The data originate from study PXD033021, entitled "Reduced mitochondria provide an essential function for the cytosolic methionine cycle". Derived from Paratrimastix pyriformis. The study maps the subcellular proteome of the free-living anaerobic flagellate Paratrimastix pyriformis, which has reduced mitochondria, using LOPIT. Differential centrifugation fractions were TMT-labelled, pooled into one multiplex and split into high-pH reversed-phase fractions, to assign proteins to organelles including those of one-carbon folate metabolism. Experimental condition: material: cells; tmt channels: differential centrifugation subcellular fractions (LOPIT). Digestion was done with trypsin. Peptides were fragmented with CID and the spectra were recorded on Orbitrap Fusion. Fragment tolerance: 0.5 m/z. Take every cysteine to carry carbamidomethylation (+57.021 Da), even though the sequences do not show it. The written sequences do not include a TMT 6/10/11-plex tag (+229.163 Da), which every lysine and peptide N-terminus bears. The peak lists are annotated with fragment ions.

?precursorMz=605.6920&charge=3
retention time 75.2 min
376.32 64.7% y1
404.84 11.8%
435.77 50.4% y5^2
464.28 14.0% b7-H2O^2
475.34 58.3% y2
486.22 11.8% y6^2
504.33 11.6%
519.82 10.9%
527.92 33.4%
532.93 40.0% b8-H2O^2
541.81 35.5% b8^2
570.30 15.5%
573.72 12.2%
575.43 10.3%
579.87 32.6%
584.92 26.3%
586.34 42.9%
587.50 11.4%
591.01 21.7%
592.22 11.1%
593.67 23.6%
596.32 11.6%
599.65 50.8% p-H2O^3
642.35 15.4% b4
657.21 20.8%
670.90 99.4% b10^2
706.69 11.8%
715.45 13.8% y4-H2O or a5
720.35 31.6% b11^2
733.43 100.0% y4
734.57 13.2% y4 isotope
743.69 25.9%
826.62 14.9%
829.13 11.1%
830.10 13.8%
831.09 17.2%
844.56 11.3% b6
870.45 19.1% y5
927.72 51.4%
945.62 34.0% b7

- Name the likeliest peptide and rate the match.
  #1 VVTLTTTHEEVK: 0.99

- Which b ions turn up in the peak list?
  b4, b6, b7, b8, b10 and b11.

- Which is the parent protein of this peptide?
  40S ribosomal protein S20 (PAPYR_1964, A0ABQ8UUI0), residues 97 to 108.

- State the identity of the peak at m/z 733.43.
  The ion observed at m/z 733.43 is y4. It represents the last 4 residues (EEVK), charge 1+.